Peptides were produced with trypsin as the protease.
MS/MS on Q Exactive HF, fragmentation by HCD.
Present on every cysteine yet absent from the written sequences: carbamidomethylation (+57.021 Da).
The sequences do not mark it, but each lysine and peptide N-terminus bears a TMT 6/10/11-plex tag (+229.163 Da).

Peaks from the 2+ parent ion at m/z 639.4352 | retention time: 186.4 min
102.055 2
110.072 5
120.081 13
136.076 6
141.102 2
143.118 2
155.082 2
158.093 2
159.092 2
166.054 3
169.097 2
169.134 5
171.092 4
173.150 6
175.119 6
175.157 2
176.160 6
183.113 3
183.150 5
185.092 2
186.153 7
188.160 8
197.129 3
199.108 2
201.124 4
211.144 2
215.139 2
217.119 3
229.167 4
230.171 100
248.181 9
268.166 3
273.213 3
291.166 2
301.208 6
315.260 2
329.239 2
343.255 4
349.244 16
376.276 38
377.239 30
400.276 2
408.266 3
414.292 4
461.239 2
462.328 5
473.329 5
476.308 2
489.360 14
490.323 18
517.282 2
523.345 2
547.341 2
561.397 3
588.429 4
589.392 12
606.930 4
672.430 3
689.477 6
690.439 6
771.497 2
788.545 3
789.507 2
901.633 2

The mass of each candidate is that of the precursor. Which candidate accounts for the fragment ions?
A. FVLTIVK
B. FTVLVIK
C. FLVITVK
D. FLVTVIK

D. The number of matched b and y ions is 8 for A, 7 for B, 7 for C and 11 for D.

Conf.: secure, 99%
Annotated peaks: 120.081 imm. F; 183.113 internal VT-H2O; 201.124 internal VT; 230.171 intact tag; 349.244 a1; 376.276 y1; 377.239 b1; 462.328 a2; 489.360 y2; 490.323 b2; 561.397 a3; 588.429 y3; 589.392 b3; 672.430 b4-H2O; 689.477 y4; 690.439 b4; 771.497 b5-H2O; 788.545 y5; 789.507 b5; 901.633 y6